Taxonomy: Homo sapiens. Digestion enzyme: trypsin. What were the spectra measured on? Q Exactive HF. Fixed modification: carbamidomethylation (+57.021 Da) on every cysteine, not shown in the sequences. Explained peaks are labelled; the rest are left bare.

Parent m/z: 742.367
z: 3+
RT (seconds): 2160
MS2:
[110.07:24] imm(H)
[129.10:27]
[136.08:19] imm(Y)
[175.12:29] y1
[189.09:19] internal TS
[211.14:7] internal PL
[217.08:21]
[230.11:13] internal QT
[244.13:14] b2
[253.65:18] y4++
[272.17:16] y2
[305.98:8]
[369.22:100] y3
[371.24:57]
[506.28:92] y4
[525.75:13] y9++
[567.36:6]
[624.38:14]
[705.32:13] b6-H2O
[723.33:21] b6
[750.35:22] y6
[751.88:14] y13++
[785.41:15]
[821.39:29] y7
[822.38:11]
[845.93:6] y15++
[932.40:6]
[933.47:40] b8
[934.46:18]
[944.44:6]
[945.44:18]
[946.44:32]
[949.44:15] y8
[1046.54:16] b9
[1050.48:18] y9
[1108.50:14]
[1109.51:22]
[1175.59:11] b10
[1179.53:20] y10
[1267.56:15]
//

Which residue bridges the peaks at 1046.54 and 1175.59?
Spacing 129.05 -> glutamate (E), residue mass 129.04.

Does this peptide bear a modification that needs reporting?
No, nothing to report.

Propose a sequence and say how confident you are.
  KDYQTSPLLETQAEDHPPR [secure]
Probable second peptide in the scan: SEGTYCCGPVPVR [z=2] - b2 217.08, y3 371.24, y5 567.36, y6 624.38, y8 944.44